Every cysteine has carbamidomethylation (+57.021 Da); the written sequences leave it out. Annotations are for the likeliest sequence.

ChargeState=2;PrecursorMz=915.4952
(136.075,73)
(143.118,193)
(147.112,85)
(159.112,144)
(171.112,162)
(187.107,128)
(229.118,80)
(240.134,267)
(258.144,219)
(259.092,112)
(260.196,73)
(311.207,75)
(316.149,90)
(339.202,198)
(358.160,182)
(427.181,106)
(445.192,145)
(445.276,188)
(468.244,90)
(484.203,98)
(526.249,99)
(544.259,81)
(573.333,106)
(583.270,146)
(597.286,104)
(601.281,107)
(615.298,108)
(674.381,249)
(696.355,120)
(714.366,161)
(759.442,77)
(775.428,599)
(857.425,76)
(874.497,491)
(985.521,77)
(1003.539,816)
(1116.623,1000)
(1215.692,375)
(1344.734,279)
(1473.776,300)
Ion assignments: a2 at 143.12 | y1 at 147.11 | int SV-28 at 159.11 | b2 at 171.11 | int SV at 187.11 | int VE at 229.12 | b3-18 at 240.13 | b3 at 258.14 | int EE at 259.09 | y2 at 260.20 | int SVE at 316.15 | b4-18 at 339.20 | int VEE at 358.16 | int SVEE at 445.19 | y4 at 445.28 | b5-18 at 468.24 | y5 at 573.33 | b6-18 at 597.29 | b6 at 615.30 | y6 at 674.38 | b7-18 at 696.36 | b7 at 714.37 | y7 at 775.43 | y8 at 874.50 | y9-18 at 985.52 | y9 at 1003.54 | y10 at 1116.62 | y11 at 1215.69 | y12 at 1344.73 | y13 at 1473.78
Proposed sequence: GISVEEVIEVTTQNALK
Confidence: 0.99
Formula: C79H136N20O29
Share of listed intensity explained: 88%

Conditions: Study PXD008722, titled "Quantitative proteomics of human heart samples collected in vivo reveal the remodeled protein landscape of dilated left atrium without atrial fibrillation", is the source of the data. The sample material stems from Homo sapiens. Recorded for this sample: material: right atrium biopsy; clinical group: mitral valve regurgitation; fraction: 3. Protease: trypsin. Data were collected with HCD fragmentation on Q Exactive.